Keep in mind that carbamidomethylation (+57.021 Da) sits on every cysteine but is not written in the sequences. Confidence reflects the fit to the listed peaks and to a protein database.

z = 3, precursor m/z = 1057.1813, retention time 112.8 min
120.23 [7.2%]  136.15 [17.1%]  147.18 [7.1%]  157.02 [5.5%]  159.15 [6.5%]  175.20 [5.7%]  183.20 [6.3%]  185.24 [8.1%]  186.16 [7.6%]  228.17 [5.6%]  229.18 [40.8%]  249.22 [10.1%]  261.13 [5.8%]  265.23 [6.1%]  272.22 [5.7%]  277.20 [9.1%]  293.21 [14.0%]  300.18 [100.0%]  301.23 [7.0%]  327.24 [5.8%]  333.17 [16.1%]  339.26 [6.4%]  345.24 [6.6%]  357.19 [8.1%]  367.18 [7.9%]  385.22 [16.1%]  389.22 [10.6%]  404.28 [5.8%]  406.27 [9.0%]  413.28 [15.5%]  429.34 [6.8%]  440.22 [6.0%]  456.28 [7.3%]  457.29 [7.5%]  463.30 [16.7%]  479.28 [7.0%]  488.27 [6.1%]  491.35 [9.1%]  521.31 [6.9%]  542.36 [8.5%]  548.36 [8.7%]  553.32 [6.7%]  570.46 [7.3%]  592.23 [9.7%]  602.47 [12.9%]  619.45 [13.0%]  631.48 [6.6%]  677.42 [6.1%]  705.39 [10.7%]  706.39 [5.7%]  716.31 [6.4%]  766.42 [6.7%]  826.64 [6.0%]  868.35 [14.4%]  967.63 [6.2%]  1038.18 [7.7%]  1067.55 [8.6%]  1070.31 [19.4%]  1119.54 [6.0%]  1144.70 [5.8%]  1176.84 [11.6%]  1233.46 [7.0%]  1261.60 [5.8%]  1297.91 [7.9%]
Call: LDALYELNVMEQVYNLGHSTIM(ox)QSAWK
Certainty: 99%
Other candidates: n/a
Chemical formula: C141H217N35O44S2
Monoisotopic mass: 3168.5260 Da
Mass error: -1.2 ppm
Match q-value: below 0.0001
Precursor neutral mass: 3168.522 Da
Peak assignments: {"immonium Y": 136.15, "y1": 147.18, "immonium W": 159.15, "b2": 229.18, "a3": 272.22, "b3": 300.18, "y2": 333.17, "a4": 385.22, "y3": 404.28, "b4": 413.28, "y7++": 440.22, "y4": 491.35, "a5": 548.36, "y5": 619.45, "y11++": 631.48, "a6": 677.42, "b6": 705.39, "b6 isotope": 706.39, "y6": 766.42, "y14++": 826.64, "y9": 1067.55, "y18++": 1070.31, "y19++": 1119.54, "b10-H2O": 1144.70, "y20++": 1176.84, "y11": 1261.60, "y22++": 1297.91}

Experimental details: Conditions of this sample: organism: Salmonella enterica serovar Typhimurium; material: cells; medium: M9CA medium with glucose. Proteins were cut into peptides with trypsin. The spectra were recorded on Orbitrap Fusion Lumos. Fragment masses are of low resolution, good to about 0.5 m/z.